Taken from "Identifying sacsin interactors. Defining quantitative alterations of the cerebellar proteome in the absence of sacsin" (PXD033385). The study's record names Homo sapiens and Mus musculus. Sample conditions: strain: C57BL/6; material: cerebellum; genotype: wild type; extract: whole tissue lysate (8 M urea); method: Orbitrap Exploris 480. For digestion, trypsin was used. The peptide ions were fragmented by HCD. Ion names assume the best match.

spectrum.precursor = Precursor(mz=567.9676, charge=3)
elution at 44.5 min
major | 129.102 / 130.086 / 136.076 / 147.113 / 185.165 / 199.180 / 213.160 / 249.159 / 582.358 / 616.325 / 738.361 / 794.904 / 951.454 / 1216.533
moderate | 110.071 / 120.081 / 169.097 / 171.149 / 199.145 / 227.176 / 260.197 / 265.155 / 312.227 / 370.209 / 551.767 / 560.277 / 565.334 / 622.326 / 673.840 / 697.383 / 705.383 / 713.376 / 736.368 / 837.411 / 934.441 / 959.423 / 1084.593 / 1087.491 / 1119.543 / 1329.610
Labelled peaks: {"y1-H2O+": 129.10, "y1-NH3+": 130.09, "y1+": 147.11, "a2+": 199.18, "b2+": 227.18, "y2+": 260.20, "y11++": 616.33, "y12++": 673.84, "y13++": 738.36, "y14++": 794.90}
First choice: LIEDGRGCEVIQEIK (prob. 0.90)
PTMs: none
Explained intensity: 40%
Bonds covered: 6 of 14